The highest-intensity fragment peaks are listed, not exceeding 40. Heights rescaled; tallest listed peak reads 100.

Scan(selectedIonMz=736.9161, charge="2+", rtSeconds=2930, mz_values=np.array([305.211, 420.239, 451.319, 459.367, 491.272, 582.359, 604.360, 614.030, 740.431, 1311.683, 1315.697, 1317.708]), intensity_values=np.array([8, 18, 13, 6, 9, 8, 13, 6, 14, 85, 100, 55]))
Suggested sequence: [TMTpro]-DALESAMK[TMTpro] 0.95
Theoretical neutral mass: 1471.8202 Da
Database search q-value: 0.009
Measured neutral mass: 1471.818 Da
Labelled peaks: b1 420.239 | y4 740.431 | y1 451.319 | b3 604.360 | b2 491.272 | cleaved tag 305.211 | y2 582.359

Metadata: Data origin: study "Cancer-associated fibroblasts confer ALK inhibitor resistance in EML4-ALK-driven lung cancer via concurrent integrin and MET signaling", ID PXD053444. This one is from Homo sapiens. Conditions of this sample: run type: fraction series; extract: whole proteome (no phospho-enrichment); tmt channels: vehicle (DMSO) or ALK inhibitor (AL1), monoculture or coculture with fibroblasts, 4 replicates each; fraction: 12. The digesting enzyme was trypsin. Instrument: Q Exactive.